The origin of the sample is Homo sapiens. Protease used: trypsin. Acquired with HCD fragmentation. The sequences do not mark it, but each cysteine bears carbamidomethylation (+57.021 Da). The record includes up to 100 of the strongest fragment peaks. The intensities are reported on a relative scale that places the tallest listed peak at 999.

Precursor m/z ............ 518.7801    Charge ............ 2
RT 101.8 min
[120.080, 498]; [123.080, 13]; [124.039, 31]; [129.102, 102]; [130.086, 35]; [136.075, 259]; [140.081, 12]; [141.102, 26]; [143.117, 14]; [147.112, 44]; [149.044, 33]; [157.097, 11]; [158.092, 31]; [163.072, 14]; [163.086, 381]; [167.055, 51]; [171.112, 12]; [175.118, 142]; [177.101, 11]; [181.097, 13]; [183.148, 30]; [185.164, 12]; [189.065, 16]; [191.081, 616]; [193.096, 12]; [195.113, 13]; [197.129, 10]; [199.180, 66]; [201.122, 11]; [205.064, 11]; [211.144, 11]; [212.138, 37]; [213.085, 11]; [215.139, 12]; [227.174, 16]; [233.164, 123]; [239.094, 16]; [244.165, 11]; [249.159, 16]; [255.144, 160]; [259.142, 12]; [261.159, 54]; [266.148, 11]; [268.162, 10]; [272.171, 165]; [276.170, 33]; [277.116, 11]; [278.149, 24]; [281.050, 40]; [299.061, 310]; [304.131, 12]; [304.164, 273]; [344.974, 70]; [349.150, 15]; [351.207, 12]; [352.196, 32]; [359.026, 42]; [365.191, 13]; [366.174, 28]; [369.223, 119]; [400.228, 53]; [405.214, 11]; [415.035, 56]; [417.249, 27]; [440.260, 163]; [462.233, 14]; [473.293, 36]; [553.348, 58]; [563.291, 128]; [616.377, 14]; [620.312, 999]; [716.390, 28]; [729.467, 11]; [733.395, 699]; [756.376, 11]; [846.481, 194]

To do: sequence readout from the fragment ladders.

With m/z 518.7801 and charge 2+, the precursor has a neutral mass of 1035.546 Da.

From the C-terminus, the y series, with water plus one proton (19.018) as its origin:
y1 175.118: +156.100 = R
y2 272.171: +97.053 = P
y3 400.228: +128.057 = Q
y4 563.291: +163.063 = Y
y5 620.312: +57.021 = G
y6 733.395: +113.083 = L/I
y7 846.481: +113.086 = L/I
From the last y ion to the intact peptide (MH+): 190.07 = F with the terminal +43.01

Take a proton (1.007) as the start and read the b series from the N-terminus:
b1 191.081: +190.074 = F with the terminal +43.01
b2 304.164: +113.083 = L/I
b3 417.249: +113.085 = L/I

The peptide comes out as [+43.0058]-FLLGYQPR, calculated mass 1035.550 Da. Caveat: nothing in these steps tells L from I.

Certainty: 99%
Labelled peaks: 175.118 is y1; 272.171 is y2; 400.228 is y3; 563.291 is y4; 620.312 is y5; 733.395 is y6; 846.481 is y7; 191.081 is b1; 304.164 is b2; 417.249 is b3; 158.092 is y1-17; 255.144 is y2-17; 163.086 is a1; 276.170 is a2; 143.117 is internal-LG-28; 171.112 is internal-LG; 199.180 is internal-LL-28; 227.174 is internal-LL; 349.150 is internal-GYQ; 462.233 is internal-LGYQ; 120.080 is immonium F; 136.075 is immonium Y